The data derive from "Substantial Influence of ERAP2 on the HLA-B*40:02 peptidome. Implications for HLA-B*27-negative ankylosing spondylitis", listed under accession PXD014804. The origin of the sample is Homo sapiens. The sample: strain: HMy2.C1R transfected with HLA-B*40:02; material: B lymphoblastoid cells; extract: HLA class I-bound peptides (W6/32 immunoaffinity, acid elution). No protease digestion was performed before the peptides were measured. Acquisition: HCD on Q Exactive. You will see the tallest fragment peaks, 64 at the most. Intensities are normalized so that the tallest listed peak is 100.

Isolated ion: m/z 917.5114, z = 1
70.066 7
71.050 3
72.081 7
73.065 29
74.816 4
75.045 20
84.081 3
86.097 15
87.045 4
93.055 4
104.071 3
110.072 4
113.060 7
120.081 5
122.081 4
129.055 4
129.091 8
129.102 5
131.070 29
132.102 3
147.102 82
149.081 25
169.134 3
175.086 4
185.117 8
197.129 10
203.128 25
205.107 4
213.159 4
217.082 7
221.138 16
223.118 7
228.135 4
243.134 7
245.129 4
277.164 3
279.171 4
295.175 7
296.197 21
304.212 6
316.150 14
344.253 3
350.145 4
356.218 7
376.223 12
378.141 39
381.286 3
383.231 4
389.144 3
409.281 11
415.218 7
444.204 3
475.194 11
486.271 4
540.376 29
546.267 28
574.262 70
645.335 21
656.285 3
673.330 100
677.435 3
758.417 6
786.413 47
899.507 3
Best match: [Gln->pyro-Glu]-QEHPVVLL
Est. probability: 0.99
Elemental formula: C43H68N10O12
Theoretical neutral mass: 916.5018 Da
Precursor error: +2.5 ppm
Matched intensity: 52%
Protein: Dihydroxyacetone phosphate acyltransferase (GNPAT, O15228)
Position in protein: 152-159
Species: Homo sapiens
Measured neutral mass: 916.504 Da
Order taken from the database: Q1-E2
Peak identities: imm. P at 70.07, imm. V at 72.08, imm. L/I at 86.10, imm. H at 110.07, y1+ at 132.10, internal PV-CO at 169.13, internal PV at 197.13, internal VL at 213.16, internal PVV at 296.20, y3+ at 344.25, a3+ at 350.15, b3+ at 378.14, internal PVVL at 409.28, b4+ at 475.19, y5+ at 540.38, a5+ at 546.27, b5+ at 574.26, a6+ at 645.34, b6+ at 673.33, y6+ at 677.44, a7+ at 758.42, b7+ at 786.41